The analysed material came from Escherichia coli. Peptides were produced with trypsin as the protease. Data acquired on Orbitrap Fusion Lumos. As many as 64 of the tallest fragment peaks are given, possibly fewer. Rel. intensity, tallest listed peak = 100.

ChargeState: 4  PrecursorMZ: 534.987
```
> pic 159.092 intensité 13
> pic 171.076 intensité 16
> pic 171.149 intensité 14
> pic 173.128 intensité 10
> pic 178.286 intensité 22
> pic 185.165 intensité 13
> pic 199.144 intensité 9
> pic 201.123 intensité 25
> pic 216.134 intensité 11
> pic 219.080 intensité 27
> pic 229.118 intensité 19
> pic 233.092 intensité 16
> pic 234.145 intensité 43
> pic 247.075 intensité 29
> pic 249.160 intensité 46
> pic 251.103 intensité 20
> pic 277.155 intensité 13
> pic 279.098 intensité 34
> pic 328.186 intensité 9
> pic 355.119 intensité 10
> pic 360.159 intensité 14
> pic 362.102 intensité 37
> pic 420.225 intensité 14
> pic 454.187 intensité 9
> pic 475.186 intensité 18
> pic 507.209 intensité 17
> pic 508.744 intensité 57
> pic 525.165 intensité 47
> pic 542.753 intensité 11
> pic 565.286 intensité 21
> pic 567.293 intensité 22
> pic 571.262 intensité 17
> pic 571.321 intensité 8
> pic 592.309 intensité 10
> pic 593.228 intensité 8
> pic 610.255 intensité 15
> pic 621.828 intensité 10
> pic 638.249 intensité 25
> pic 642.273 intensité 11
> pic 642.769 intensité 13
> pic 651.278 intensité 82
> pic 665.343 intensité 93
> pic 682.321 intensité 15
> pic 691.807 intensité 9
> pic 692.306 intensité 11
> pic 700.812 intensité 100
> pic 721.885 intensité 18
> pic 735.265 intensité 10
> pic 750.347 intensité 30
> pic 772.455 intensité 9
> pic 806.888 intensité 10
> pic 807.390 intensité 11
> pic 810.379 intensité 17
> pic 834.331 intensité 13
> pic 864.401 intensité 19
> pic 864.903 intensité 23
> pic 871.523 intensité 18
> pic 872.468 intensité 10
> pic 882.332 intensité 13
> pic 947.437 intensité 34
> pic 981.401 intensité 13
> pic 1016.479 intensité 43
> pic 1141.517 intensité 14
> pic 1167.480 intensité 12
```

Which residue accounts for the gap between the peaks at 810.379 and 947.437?
The gap equals 137.058 and corresponds to histidine (H), which has a residue mass of 137.059.

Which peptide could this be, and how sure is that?
YDMDLVVC[Carbamidomethyl]GHHQDFWSK - firm, 99%

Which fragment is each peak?
159.092 (imm W); 171.149 (int(VV-CO)); 199.144 (int(VV)); 201.123 (int(DL-CO)); 216.134 (y_2-H2O); 219.080 (int(DM-CO)); 229.118 (int(DL)); 234.145 (y_2); 247.075 (int(DM)); 251.103 (a_2); 279.098 (b_2); 328.186 (int(DLV)); 355.119 (int(C[Carbamidomethyl]GH)); 360.159 (int(MDL)); 362.102 (int(DMD)); 420.225 (y_3); 454.187 (int(VC[Carbamidomethyl]GH)); 475.186 (int(DMDL)); 525.165 (b_4); 542.753 (y_8++); 567.293 (y_4); 571.262 (y_9++); 610.255 (a_5); 638.249 (b_5); 642.273 (y_10-H2O++); 642.769 (y_10-NH3++); 651.278 (y_10++); 682.321 (y_5); 691.807 (y_11-H2O++); 692.306 (y_11-H2O++ iso1); 700.812 (y_11++); 750.347 (y_12++); 806.888 (y_13++); 807.390 (y_13++ iso1); 810.379 (y_6); 864.401 (y_14++); 864.903 (y_14++ iso1); 947.437 (y_7); 1141.517 (y_9)

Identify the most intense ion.
Assignment for m/z 700.812: y_11++, i.e. the last 11 residues (VCGHHQDFWSK), charge 2+.

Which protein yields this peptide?
Universal stress protein A (uspA, P0AED2), residues 102 to 118.